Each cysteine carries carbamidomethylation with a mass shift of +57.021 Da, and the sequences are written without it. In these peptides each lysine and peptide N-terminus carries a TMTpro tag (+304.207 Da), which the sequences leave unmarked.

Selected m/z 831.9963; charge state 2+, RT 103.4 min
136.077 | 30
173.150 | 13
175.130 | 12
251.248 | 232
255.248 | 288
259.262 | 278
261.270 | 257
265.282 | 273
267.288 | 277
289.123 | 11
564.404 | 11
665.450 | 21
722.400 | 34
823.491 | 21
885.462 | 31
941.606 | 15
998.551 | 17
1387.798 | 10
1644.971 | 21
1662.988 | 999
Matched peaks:
1662.988	p
722.400	b_5
885.462	b_6
136.077	imm Y
823.491	p-NH3^2
665.450	y_3
998.551	b_7
941.606	y_5
564.404	y_2
Plausible peptides:
1. SSGSVYITLK | 90%
Mods: only the fixed ones | Chemical formula: C63[13C]14H129N13[15N]4O22 | Bond coverage: 4 of 9 | Order not shown by the fragments: S1-V5, L9-K10

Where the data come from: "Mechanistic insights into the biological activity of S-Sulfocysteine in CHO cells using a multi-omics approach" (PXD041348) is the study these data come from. Source species: Cricetulus griseus. Recorded for this sample: run type: fraction series; strain: CHO-K1 GS; material: cells; extract: tryptic peptides, high pH reversed-phase fraction; fraction: fraction 4. Protease used: trypsin. The experiment used timsTOF Pro as its mass spectrometer.